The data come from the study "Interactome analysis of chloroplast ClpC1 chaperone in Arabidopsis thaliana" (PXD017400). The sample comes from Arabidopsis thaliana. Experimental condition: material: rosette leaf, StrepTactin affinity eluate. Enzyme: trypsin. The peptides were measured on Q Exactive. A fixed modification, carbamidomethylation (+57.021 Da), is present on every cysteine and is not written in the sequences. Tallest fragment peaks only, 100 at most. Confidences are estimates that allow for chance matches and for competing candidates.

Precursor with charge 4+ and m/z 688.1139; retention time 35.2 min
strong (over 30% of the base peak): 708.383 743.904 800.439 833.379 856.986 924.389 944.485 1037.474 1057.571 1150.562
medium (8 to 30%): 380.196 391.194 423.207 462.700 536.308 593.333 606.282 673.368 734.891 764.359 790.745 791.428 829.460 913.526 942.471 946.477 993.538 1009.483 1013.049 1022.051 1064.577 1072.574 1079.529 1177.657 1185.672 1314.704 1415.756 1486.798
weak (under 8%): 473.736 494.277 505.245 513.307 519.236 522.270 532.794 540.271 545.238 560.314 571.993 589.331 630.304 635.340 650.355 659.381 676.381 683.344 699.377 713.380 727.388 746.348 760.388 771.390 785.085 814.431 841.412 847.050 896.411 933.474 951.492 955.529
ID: IHEPETGCLLIATEKLDGVHIFEK
Reliability: 0.99
Lower-ranked matches: -
Theoretical neutral mass: 2748.4157 Da
Precursor error: +3.9 ppm
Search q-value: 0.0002
Protein: (thale cress) hypothetical protein (At3g29240, A0A384KBC8)
Taxon: Arabidopsis thaliana
Measured neutral mass: 2748.426 Da
Stretches of unproven order: I1-E3, P4-E5, G18-V19, I21-K24
Labelled peaks:
mz,ion
380.20,b3
462.70,b8++
519.24,b9++
536.31,y4
593.33,y10++
606.28,b5
673.37,y5
699.38,y12-H2O++
708.38,y12++
734.89,y13-H2O++
743.90,y13++
746.35,b7-H2O
764.36,b7
790.75,y21+++
791.43,y14-H2O++
800.44,y14++
829.46,y7
856.99,y15++
913.53,y16++
924.39,b8
944.49,y8
993.54,y17++
1009.48,a9
1013.05,y18-H2O++
1022.05,y18++
1037.47,b9
1057.57,y9
1072.57,y19++
1150.56,b10
1185.67,y10
1314.70,y11
1415.76,y12
1486.80,y13